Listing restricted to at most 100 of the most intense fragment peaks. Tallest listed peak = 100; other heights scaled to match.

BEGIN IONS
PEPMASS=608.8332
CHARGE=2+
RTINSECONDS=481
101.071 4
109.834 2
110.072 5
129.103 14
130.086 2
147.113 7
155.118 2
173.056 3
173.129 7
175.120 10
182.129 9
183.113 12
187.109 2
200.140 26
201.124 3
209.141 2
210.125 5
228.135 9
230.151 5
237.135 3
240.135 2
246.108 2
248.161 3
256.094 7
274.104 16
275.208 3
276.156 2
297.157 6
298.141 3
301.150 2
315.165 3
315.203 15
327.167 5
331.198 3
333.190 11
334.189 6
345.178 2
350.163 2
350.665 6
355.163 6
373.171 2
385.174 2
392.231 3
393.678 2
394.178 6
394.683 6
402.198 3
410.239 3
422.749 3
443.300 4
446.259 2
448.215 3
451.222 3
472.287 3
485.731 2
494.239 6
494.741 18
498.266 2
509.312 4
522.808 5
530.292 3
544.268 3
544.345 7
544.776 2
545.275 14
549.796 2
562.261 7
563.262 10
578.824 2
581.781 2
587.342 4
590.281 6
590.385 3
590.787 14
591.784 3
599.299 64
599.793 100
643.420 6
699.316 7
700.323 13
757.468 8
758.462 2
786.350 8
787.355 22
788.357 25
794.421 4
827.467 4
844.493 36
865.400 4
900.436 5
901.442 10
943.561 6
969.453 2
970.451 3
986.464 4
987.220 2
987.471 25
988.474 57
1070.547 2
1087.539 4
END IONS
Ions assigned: 147.113 -> y1, 315.203 -> y3, 443.300 -> y4, 544.345 -> y5, 643.420 -> y6, 757.468 -> y7, 844.493 -> y8, 422.749 -> y8^2, 943.561 -> y9, 472.287 -> y9^2, 522.808 -> y10^2, 173.056 -> b2, 274.104 -> b3, 373.171 -> b4, 1070.547 -> b11, 129.103 -> y1-18, 130.086 -> y1-17, 200.140 -> y2-18, 201.124 -> y2-17, 827.467 -> y8-17, 256.094 -> b3-18, 355.163 -> b4-18, 246.108 -> a3, 345.178 -> a4
Top candidate: GDTVSNVTKPAK
Probability correct: 99%
Modifications: none
Elemental formula: C51H89N15O19
Monoisotopic mass: 1215.6459 Da
Precursor error: +4.9 ppm
Bond coverage: 9 of 11
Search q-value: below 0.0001
Neutral mass: 1215.652 Da
Order not shown by the fragments: G1-D2, P10-A11
Likely co-fragmented peptide: QVSLSHNDSAR/2 at m/z 607.31, with 175.120 -> y1, 228.135 -> b2, 315.165 -> b3, 333.190 -> y3, 448.215 -> y4, 562.261 -> y5, 699.316 -> y6, 786.350 -> y7, 986.464 -> y9

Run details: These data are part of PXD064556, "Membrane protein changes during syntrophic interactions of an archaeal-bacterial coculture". The study's record names Nitratidesulfovibrio vulgaris str. Hildenborough and Methanococcus maripaludis S2. The sample: material: whole cells; medium: CCMA medium, anaerobic, 37 °C; time: stationary phase. Digestion: trypsin. Measured on Orbitrap Exploris 480 (HCD).